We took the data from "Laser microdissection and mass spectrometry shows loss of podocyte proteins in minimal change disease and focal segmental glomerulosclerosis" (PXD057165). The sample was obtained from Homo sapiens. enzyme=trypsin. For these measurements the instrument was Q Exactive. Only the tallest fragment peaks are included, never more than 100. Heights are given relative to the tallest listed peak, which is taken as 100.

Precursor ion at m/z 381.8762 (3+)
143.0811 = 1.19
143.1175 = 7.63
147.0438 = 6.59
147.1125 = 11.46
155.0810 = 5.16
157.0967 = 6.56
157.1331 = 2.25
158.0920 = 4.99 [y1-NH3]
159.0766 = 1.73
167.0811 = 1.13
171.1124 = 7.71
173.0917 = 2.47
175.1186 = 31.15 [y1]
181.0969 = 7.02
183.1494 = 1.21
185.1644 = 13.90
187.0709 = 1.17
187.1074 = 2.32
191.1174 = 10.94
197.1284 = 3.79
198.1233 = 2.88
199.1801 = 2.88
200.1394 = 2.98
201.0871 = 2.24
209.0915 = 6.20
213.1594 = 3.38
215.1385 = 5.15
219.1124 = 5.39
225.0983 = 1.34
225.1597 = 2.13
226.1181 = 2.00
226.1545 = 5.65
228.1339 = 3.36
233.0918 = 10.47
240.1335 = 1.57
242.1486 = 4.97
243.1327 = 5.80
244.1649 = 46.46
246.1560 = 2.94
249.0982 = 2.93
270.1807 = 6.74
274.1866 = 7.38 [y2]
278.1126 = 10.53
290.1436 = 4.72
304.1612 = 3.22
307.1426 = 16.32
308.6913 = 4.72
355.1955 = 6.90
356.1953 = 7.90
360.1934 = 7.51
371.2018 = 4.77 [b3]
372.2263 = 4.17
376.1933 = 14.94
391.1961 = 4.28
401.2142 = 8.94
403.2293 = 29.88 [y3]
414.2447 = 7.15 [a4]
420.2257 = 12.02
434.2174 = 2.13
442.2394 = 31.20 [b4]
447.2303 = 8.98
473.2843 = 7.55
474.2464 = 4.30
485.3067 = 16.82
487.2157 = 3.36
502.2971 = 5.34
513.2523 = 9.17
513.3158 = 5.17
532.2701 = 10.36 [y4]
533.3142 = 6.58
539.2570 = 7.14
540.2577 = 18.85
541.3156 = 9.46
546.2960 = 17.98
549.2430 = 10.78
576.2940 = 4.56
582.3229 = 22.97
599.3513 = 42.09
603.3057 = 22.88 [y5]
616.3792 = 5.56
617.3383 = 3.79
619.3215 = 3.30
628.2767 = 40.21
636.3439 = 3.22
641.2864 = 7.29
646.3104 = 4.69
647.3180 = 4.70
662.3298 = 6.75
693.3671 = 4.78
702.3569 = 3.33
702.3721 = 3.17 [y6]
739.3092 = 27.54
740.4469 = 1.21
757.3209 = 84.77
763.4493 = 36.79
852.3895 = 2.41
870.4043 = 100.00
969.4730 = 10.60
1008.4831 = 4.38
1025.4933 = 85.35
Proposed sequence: RDVAVAEEVR [near certain, 99%]
Modifications: none; Bond coverage: 7 of 9; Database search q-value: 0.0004; Protein match: Filamin-binding LIM protein 1 (FBLIM1, Q8WUP2); Location: 22-31; Neutral mass: 1142.607 Da